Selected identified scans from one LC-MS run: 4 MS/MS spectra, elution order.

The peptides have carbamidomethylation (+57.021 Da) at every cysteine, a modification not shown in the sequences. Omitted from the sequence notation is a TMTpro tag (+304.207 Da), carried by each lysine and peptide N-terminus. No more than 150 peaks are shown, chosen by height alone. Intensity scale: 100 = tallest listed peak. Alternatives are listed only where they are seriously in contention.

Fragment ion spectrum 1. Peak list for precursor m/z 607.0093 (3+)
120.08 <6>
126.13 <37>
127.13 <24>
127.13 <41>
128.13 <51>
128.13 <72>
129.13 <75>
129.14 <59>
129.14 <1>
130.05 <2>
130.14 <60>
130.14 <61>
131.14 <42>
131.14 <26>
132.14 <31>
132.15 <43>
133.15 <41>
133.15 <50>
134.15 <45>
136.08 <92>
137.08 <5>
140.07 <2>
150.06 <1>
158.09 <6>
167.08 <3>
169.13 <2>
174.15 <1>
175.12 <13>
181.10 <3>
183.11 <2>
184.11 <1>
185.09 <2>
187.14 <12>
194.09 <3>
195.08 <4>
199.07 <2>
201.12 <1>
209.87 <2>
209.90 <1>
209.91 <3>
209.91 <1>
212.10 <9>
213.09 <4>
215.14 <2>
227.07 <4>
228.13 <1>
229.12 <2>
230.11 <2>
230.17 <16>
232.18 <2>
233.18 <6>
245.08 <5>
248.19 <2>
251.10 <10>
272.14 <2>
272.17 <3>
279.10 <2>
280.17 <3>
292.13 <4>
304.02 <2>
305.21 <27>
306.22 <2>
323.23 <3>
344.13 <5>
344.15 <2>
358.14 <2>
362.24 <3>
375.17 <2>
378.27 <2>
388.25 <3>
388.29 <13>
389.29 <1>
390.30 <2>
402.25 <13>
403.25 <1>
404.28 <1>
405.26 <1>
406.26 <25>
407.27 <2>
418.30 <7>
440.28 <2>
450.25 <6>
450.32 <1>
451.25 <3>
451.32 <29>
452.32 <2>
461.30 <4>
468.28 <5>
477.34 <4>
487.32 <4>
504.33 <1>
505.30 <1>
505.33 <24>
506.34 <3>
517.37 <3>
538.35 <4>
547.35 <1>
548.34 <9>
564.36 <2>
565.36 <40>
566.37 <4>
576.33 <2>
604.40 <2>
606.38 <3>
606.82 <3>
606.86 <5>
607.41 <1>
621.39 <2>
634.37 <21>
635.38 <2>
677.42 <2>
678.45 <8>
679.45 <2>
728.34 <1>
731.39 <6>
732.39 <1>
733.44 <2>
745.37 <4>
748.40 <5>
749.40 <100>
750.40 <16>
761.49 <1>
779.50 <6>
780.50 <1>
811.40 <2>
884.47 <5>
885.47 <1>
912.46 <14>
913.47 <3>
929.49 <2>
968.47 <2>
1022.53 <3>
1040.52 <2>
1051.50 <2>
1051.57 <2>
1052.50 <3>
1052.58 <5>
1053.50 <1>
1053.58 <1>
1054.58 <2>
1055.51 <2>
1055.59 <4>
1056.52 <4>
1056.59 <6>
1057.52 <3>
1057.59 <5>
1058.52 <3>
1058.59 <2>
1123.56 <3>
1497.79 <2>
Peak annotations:
126.13  reporter
127.13  reporter
127.13  reporter
128.13  reporter
128.13  reporter
129.13  reporter
129.14  reporter
129.14  reporter
130.14  reporter
130.14  reporter
131.14  reporter
131.14  reporter
132.14  reporter
132.15  reporter
133.15  reporter
133.15  reporter
134.15  reporter
136.08  imm. Y
137.08  imm. Y iso1
187.14  internal-TL-CO
201.12  internal-VE-CO
212.10  internal-QT-H2O
215.14  internal-TL
227.07  internal-ED-H2O
228.13  internal-LN
229.12  internal-VE
230.11  internal-QT
245.08  internal-ED
251.10  internal-DY-CO
279.10  internal-DY
292.13  internal-YQ
305.21  whole tag
306.22  whole tag iso1
344.15  internal-VED
378.27  a1+
406.26  b1+
407.27  b1+ iso1
451.32  y1+
452.32  y1+ iso1
477.34  a2+
487.32  b2-H2O+
505.33  b2+
506.34  b2+ iso1
547.35  y2-H2O+
548.34  y2-NH3+
565.36  y2+
566.37  y2+ iso1
634.37  b3+
635.38  b3+ iso1
678.45  y3+
679.45  y3+ iso1
731.39  b4-H2O+
732.39  b4-H2O+ iso1
749.40  b4+
750.40  b4+ iso1
761.49  y4-H2O+
779.50  y4+
780.50  y4+ iso1
884.47  a5+
885.47  a5+ iso1
912.46  b5+
913.47  b5+ iso1
1040.52  b6+
1123.56  b7-H2O+
Sequence: TVEDYQTLNK (99%)

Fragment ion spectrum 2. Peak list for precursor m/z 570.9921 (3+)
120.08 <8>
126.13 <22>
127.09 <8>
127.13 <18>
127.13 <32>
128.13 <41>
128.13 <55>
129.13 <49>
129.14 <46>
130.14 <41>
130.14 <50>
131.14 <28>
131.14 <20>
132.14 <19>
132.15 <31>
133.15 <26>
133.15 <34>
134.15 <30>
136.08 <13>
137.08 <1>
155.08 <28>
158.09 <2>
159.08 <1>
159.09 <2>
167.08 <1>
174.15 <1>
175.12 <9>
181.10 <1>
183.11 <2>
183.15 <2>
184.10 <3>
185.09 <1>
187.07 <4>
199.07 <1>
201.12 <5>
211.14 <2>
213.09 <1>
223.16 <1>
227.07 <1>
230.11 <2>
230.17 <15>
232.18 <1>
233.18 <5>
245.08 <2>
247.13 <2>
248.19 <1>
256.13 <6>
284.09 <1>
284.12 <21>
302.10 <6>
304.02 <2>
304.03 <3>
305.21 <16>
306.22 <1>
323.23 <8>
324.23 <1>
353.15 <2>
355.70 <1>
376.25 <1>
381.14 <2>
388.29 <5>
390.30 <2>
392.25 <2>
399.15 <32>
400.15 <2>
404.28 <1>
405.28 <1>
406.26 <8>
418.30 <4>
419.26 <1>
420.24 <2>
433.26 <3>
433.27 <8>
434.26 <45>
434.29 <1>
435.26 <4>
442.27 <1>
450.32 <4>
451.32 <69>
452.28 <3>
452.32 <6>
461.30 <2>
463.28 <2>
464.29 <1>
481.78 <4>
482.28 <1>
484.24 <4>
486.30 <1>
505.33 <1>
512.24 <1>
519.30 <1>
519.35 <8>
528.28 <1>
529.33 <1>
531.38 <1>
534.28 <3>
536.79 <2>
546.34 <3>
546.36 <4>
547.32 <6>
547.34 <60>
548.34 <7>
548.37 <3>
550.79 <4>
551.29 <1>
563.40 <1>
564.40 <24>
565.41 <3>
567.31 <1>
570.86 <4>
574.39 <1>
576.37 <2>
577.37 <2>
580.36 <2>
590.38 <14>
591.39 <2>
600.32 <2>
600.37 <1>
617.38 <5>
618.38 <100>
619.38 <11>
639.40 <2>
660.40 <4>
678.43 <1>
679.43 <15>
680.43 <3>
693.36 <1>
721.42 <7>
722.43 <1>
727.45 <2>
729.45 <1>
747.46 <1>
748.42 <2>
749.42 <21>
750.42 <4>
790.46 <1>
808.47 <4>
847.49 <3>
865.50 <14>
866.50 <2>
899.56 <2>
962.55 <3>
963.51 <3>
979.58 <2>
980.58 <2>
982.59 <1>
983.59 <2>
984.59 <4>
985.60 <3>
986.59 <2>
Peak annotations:
126.13  reporter
127.09  internal-PG-CO
127.13  reporter
127.13  reporter
128.13  reporter
128.13  reporter
129.13  reporter
129.14  reporter
130.14  reporter
130.14  reporter
131.14  reporter
131.14  reporter
132.14  reporter
132.15  reporter
133.15  reporter
133.15  reporter
134.15  reporter
155.08  internal-PG
159.08  internal-GE-CO
187.07  internal-GE
227.07  internal-ED-H2O
245.08  internal-ED
284.09  internal-GED-H2O
284.12  internal-PGE
302.10  internal-GED
305.21  whole tag
306.22  whole tag iso1
399.15  internal-PGED
400.15  internal-PGED iso1
406.26  a1+
433.26  y5++
434.26  b1+
434.29  y1-NH3+
435.26  b1+ iso1
451.32  y1+
452.32  y1+ iso1
481.78  y6++
482.28  y6++ iso1
512.24  internal-PGEDL
519.35  a2+
529.33  b2-H2O+
547.34  b2+
548.34  b2+ iso1
564.40  y2+
565.41  y2+ iso1
590.38  a3+
591.39  a3+ iso1
600.37  b3-H2O+
618.38  b3+
619.38  b3+ iso1
679.43  y3+
680.43  y3+ iso1
721.42  a4+
722.43  a4+ iso1
749.42  b4+
750.42  b4+ iso1
790.46  y4-H2O+
808.47  y4+
847.49  y5-H2O+
865.50  y5+
866.50  y5+ iso1
962.55  y6+
Sequence: ELAMPGEDLK (99%)

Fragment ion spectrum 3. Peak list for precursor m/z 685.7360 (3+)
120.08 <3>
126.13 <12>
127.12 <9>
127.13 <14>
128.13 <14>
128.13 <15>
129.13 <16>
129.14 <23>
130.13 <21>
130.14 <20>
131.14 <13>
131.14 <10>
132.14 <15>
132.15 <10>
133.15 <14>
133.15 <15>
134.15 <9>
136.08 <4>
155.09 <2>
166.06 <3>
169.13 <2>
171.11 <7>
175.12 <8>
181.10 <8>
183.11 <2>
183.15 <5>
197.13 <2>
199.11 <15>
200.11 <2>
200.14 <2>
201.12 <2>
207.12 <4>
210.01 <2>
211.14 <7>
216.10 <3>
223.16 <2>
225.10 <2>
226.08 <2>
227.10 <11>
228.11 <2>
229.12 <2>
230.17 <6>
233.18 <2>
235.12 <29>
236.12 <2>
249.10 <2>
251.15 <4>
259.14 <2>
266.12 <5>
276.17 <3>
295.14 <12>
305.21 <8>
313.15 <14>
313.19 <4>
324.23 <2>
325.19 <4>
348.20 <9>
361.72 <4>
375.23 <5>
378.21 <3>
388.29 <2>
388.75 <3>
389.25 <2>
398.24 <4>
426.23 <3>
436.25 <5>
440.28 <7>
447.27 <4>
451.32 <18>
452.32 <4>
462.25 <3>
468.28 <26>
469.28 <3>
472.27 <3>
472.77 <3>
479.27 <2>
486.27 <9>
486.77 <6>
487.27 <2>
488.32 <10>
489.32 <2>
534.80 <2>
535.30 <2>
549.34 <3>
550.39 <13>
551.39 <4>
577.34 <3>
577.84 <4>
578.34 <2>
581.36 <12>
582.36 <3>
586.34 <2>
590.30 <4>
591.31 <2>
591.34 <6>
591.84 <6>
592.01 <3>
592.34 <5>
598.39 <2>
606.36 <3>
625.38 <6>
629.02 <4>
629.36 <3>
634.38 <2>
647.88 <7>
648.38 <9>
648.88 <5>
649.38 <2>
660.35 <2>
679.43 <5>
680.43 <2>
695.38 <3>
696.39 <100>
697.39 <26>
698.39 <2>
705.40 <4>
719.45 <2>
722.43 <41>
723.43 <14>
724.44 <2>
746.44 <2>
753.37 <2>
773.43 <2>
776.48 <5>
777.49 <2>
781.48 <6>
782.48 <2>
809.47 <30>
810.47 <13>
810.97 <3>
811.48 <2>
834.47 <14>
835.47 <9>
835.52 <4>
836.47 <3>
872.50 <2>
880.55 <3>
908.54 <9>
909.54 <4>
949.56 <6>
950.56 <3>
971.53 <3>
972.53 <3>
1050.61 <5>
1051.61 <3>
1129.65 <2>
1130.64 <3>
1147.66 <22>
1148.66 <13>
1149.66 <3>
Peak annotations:
126.13  reporter
127.12  reporter
127.13  reporter
128.13  reporter
128.13  reporter
129.13  reporter
129.14  reporter
130.13  reporter
130.14  reporter
131.14  reporter
131.14  reporter
132.14  reporter
132.15  reporter
133.15  reporter
133.15  reporter
134.15  reporter
136.08  imm. Y
169.13  internal-VP-CO
171.11  internal-PT-CO
175.12  y1+
181.10  internal-PT-H2O
183.11  internal-VT-H2O
183.15  internal-LP-CO
197.13  internal-VP
199.11  internal-PT
200.11  internal-PT iso1
201.12  internal-VT
207.12  internal-PH-CO
211.14  internal-LP
216.10  internal-TN
223.16  internal-HL-CO
229.12  internal-ID
235.12  internal-PH
236.12  internal-PH iso1
251.15  internal-HL
259.14  y2-NH3+
276.17  y2+
295.14  internal-PTN-H2O
305.21  whole tag
313.15  internal-PTN
313.19  y5++
325.19  internal-NLP
348.20  internal-LPH
361.72  y6++
375.23  y3+
426.23  internal-PTNL
440.28  a1+
447.27  internal-PHLV
462.25  internal-NLPH
468.28  b1+
469.28  b1+ iso1
488.32  y4+
489.32  y4+ iso1
581.36  b2+
582.36  b2+ iso1
625.38  y5+
660.35  internal-PTNLPH
696.39  b3+
697.39  b3+ iso1
698.39  b3+ iso2
705.40  y6-NH3+
722.43  y6+
723.43  y6+ iso1
724.44  y6+ iso2
781.48  a4+
782.48  a4+ iso1
809.47  b4+
810.47  b4+ iso1
811.48  b4+ iso2
835.52  y7+
880.55  a5+
908.54  b5+
909.54  b5+ iso1
949.56  y8+
950.56  y8+ iso1
1050.61  y9+
1051.61  y9+ iso1
1129.65  y10-H2O+
1130.64  y10-NH3+
1147.66  y10+
1148.66  y10+ iso1
1149.66  y10+ iso2
Sequence: YIDLVPTNLPHLVTR (99%)

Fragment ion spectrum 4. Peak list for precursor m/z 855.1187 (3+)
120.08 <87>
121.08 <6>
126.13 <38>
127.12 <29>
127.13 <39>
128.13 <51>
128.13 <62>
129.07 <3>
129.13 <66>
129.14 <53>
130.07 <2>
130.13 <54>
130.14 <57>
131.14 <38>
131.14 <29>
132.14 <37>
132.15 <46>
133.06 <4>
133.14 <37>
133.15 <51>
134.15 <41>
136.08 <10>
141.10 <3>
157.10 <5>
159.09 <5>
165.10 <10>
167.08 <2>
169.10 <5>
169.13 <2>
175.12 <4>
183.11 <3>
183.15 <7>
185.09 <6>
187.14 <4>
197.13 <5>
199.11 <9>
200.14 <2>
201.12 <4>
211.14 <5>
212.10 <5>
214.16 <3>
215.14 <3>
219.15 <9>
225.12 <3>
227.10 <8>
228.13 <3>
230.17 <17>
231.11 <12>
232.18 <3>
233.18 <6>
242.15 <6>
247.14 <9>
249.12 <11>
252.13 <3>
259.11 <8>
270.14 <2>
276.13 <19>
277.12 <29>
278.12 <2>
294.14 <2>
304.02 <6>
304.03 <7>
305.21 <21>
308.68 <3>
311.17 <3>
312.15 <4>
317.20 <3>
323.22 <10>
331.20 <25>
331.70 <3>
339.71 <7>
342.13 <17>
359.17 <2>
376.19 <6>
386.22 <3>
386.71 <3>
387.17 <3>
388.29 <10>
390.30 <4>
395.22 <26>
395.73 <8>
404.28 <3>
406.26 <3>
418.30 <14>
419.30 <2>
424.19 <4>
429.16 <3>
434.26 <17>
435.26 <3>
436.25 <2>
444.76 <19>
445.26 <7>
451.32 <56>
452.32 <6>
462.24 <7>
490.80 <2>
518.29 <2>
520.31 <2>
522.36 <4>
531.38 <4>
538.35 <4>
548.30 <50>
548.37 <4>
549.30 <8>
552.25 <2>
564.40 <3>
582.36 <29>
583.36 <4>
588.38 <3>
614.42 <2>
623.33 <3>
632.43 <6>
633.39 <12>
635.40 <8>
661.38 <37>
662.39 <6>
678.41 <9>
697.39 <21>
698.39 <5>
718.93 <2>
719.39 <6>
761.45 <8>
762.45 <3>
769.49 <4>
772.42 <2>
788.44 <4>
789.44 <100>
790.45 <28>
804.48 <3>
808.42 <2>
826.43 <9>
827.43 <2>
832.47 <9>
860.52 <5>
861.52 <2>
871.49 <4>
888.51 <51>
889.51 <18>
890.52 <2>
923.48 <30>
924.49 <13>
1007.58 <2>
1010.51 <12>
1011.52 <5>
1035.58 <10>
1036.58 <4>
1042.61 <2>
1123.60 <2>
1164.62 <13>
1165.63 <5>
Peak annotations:
120.08  imm. F
121.08  imm. F iso1
126.13  reporter
127.12  reporter
127.13  reporter
128.13  reporter
128.13  reporter
129.13  reporter
129.14  reporter
130.13  reporter
130.14  reporter
131.14  reporter
131.14  reporter
132.14  reporter
132.15  reporter
133.14  reporter
133.15  reporter
134.15  reporter
157.10  internal-SP-CO
167.08  internal-SP-H2O
183.11  internal-LS-H2O
185.09  internal-SP
199.11  internal-PE-CO
200.14  internal-NL-CO
201.12  internal-LS
214.16  internal-LQ-CO
219.15  internal-VF-CO
227.10  internal-PE
228.13  internal-NL
242.15  internal-LQ
247.14  internal-VF
249.12  internal-FE-CO
259.11  internal-FE-H2O
276.13  internal-FQ
277.12  internal-FE
278.12  internal-FE iso1
305.21  whole tag
342.13  internal-PED
376.19  internal-VFE
406.26  a1+
424.19  internal-FEF
429.16  internal-SPED
434.26  b1+
435.26  b1+ iso1
451.32  y1+
452.32  y1+ iso1
462.24  y5++
520.31  a2+
548.30  b2+
549.30  b2+ iso1
552.25  internal-FEFQ
582.36  y2+
583.36  y2+ iso1
633.39  a3+
661.38  b3+
662.39  b3+ iso1
697.39  y3+
698.39  y3+ iso1
761.45  a4+
762.45  a4+ iso1
772.42  b4-NH3+
789.44  b4+
790.45  b4+ iso1
808.42  y4-H2O+
826.43  y4+
827.43  y4+ iso1
860.52  a5+
861.52  a5+ iso1
871.49  b5-NH3+
888.51  b5+
889.51  b5+ iso1
890.52  b5+ iso2
923.48  y5+
924.49  y5+ iso1
1007.58  a6+
1010.51  y6+
1011.52  y6+ iso1
1035.58  b6+
1036.58  b6+ iso1
1123.60  y7+
1164.62  b7+
1165.63  b7+ iso1
Sequence: ENLQVFEFQLSPEDMK isolated at M+1 (90%)

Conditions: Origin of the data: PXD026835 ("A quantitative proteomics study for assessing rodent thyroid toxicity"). The specimen is from Rattus norvegicus. Male Wistar rats were fed the direct thyroid toxicant propylthiouracil or the indirect toxicant phenytoin at two doses for 2 or 4 weeks, or 4 weeks plus 2 weeks recovery, with vehicle-diet controls, to study thyroid toxicity by multi-omics. Liver and thyroid proteomes were measured in TMTpro 16-plex mixes, each combining treatment groups, controls and a pooled reference. The runs here are the two fractions of one liver TMT mix. Digested with trypsin. The spectra come from Q Exactive HF, and fragmentation was by HCD.